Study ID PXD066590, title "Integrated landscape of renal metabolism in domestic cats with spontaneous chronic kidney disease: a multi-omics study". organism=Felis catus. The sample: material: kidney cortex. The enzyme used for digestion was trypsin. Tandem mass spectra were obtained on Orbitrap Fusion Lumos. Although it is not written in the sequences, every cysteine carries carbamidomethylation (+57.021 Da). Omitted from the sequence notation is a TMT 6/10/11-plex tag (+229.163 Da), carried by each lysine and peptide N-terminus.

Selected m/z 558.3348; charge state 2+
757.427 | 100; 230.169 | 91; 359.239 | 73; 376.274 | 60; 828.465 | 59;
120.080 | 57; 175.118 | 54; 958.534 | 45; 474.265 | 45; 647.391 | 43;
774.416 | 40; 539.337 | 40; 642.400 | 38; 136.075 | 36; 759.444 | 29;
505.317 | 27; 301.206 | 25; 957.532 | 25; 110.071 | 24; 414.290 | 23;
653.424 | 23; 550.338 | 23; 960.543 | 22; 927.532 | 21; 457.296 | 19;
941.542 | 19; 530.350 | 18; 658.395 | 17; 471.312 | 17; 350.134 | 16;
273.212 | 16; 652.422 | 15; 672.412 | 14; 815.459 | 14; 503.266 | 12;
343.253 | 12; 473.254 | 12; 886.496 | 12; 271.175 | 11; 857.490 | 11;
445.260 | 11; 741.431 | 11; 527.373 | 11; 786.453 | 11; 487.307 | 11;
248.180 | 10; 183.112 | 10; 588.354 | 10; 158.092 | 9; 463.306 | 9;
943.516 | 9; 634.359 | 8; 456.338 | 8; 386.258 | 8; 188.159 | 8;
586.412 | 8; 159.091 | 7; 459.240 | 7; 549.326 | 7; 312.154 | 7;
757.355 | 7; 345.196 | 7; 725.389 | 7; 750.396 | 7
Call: ALLDDALR
P(correct): 99%
Not ruled out: none in contention
Calculated monoisotopic mass: 1114.6549 Da
Intensity explained: 41%
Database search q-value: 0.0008
Residues whose order the peaks leave open: none
What each peak is: 175.118 is y1 | 359.239 is y3 | 474.265 is y4 | 815.459 is y7 | 301.206 is b1 | 414.290 is b2 | 527.373 is b3 | 642.400 is b4 | 757.427 is b5 | 828.465 is b6 | 941.542 is b7 | 158.092 is y1-NH3 | 271.175 is y2-NH3 | 273.212 is a1 | 549.326 is precursor-H2O++ | 230.169 is whole tag